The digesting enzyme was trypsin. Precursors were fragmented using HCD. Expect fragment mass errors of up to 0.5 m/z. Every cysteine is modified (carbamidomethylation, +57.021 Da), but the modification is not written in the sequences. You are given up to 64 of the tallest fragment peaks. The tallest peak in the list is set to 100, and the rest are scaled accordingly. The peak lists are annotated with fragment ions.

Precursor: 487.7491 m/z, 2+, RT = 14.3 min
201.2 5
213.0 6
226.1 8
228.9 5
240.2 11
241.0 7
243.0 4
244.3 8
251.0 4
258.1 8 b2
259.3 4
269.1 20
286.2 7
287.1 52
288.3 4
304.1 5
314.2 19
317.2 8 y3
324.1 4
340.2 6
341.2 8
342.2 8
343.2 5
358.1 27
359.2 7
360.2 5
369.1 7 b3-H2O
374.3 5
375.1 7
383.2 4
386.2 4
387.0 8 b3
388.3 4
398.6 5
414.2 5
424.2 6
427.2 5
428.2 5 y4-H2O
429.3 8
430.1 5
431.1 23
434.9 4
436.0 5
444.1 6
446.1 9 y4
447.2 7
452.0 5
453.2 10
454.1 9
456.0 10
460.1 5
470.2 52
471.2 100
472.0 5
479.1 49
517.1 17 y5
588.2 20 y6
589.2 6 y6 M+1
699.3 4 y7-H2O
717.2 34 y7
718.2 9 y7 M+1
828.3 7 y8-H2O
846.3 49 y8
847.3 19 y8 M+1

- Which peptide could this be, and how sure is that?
  KEEAAEAAR 99%

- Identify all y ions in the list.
  y3, y4, y5, y6, y7 and y8.